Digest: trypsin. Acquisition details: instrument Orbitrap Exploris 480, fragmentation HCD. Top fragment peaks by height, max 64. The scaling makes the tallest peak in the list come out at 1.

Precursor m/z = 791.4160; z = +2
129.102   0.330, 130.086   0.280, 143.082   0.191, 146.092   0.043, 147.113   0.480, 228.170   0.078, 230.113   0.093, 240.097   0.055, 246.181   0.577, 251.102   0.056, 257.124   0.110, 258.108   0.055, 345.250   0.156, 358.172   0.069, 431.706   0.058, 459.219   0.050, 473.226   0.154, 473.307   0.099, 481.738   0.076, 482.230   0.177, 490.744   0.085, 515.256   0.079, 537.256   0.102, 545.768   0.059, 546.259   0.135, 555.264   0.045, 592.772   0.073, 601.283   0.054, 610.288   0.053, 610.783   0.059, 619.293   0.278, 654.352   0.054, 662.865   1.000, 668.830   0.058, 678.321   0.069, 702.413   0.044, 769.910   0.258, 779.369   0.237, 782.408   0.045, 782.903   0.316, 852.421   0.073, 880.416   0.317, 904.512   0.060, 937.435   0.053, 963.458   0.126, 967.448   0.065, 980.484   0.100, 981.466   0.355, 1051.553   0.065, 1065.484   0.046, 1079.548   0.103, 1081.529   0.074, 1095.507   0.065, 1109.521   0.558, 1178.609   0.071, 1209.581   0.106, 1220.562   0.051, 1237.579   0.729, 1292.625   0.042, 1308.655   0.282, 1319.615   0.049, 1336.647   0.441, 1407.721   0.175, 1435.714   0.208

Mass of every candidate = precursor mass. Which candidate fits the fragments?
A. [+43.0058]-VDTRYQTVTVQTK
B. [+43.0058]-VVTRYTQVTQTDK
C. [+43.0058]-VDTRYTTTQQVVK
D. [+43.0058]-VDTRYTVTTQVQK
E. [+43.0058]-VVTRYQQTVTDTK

Candidate C. The matched b and y ions number 8 for A, 3 for B, 21 for C, 9 for D and 3 for E.

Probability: 85%
Interpreted peaks: y1 at 147.113, y2 at 246.181, y3 at 345.250, y4 at 473.307, y6 at 702.413, y8 at 904.512, y11 2+ at 662.865, b1 at 143.082, b2 at 258.108, b4 at 515.256, b5 at 678.321, b6 at 779.369, b7 at 880.416, b8 at 981.466, b9 at 1109.521, b9 2+ at 555.264, b10 at 1237.579, b10 2+ at 619.293, b11 at 1336.647, b11 2+ at 668.830, b12 at 1435.714, y1-H2O at 129.102, y1-NH3 at 130.086, y2-H2O at 228.170, y11-NH3 2+ at 654.352, b2-H2O at 240.097, b7-H2O 2+ at 431.706, b8-H2O at 963.458, b8-H2O 2+ at 482.230, b9-H2O 2+ at 546.259, b10-NH3 at 1220.562, b10-H2O 2+ at 610.288, b10-NH3 2+ at 610.783, b11-NH3 at 1319.615, a2 at 230.113, a7 at 852.421, a9 at 1081.529, a10 at 1209.581, a11 at 1308.655, a12 at 1407.721, parent-H2O 2+ at 782.408, parent-NH3 2+ at 782.903, internal QQ at 257.124, internal TQQ at 358.172, internal TTQQ at 459.219